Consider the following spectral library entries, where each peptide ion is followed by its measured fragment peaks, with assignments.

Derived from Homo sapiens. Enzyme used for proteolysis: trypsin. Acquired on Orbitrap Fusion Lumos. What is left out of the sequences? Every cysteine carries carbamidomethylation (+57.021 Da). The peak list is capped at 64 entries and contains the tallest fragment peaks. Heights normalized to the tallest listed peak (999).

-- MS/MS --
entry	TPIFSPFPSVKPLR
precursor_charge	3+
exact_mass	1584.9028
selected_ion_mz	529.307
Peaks
796.50=999 = y7
398.76=661 = y7 2+
235.14=575
681.39=549
136.08=518
183.15=432
794.48=410
564.33=409 = y10 2+
217.14=387
813.52=382
637.87=366 = y11 2+
520.82=353 = y9 2+
263.14=343
171.11=313 = a2
178.22=299
211.14=271
385.26=268 = y3
169.13=259
629.40=242
245.13=232
699.45=217 = y6
199.11=214 = b2
495.63=200 = y13 3+
244.17=189
175.12=180 = y1
472.29=158 = y8 2+
1040.62=153 = y9
147.11=146
694.91=129 = y12 2+ M+1
697.36=128
249.12=123
894.45=120
230.11=119
312.19=117 = b3
513.35=115 = y4
516.32=108
395.24=108
511.25=108
742.93=105 = y13 2+
844.49=104
215.14=103
644.39=102
694.41=100 = y12 2+
512.23=97
185.09=97
837.43=95
471.25=95
525.56=93
789.48=93
579.35=92
300.16=91
261.16=90
573.35=90
143.12=88
270.11=88
183.11=87
233.17=87
159.09=84
595.30=82
628.86=82 = y11-H2O 2+
771.40=82
323.65=81
546.30=81 = b5
155.08=79
Match confidence: 99%

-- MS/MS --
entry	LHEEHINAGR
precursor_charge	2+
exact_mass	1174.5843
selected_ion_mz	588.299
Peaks
925.45=999 = y8
251.15=829 = b2
531.76=792 = y9 2+
796.40=438 = y7
360.22=408
234.12=256
110.07=241 = imm H
129.10=232
667.35=227 = y6
223.16=221 = a2
166.06=178
380.19=168 = b3
908.42=165 = y8-NH3
570.78=148
579.30=134 = precursor-H2O 2+
759.37=132 = b6
428.44=130
175.12=124 = y1
530.30=123 = y5
668.86=122
850.23=120
714.90=116
267.11=114
246.32=107
189.63=106
265.64=99
209.26=93
228.07=88
138.00=81
150.96=80
122.91=75
Match confidence: 99%